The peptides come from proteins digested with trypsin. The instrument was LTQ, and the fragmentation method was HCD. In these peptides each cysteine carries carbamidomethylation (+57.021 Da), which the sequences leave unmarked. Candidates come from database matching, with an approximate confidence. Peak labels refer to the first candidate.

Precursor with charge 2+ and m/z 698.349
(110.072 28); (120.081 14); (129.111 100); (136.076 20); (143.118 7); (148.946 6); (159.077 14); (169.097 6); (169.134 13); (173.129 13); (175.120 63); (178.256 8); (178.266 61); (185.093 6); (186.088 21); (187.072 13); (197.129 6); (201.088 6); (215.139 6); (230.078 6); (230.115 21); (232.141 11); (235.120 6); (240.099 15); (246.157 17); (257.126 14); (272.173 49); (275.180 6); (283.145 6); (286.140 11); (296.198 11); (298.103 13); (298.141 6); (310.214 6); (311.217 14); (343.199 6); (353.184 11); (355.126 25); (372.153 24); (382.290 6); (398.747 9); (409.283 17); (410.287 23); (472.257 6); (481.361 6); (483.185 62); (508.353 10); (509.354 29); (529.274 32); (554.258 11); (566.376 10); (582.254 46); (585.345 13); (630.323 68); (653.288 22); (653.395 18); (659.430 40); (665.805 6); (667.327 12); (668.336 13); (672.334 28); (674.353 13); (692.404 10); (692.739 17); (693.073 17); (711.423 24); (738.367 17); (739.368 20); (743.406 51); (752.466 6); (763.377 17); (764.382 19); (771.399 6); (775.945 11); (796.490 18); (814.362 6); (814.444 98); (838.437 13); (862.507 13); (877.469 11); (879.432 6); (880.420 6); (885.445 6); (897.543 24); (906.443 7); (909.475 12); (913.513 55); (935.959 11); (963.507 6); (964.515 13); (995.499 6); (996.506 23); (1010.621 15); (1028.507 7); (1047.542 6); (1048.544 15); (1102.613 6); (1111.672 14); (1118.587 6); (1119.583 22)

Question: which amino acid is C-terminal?
Arginine, i.e. R.

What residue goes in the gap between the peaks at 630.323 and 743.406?
It works out to 113.083, which fits leucine or isoleucine (L/I) (residue mass 113.084).

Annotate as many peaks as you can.
175.120: y1
246.157: y2
298.103: b3
298.141: int PEA
343.199: int AITG
355.126: b4
372.153: int GEGQ
472.257: y4
483.185: b5
529.274: y5
554.258: a6
582.254: b6
630.323: y6
653.288: b7
743.406: y7
814.444: y8
906.443: b10-18
913.513: y9

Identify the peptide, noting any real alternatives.
[-17.0265]-QGEGQVAITGPEAR [0.99]

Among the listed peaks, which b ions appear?
b3, b4, b5, b6 and b7.

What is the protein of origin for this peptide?
Riboflavin biosynthesis protein RibD (ribD, Q2KA23), residues 168 to 181.

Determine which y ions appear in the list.
y1, y2, y4, y5, y6, y7, y8 and y9.

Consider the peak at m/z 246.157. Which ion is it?
m/z: 246.157 | Ion: y2 | Description: the last 2 residues (AR), charge 1+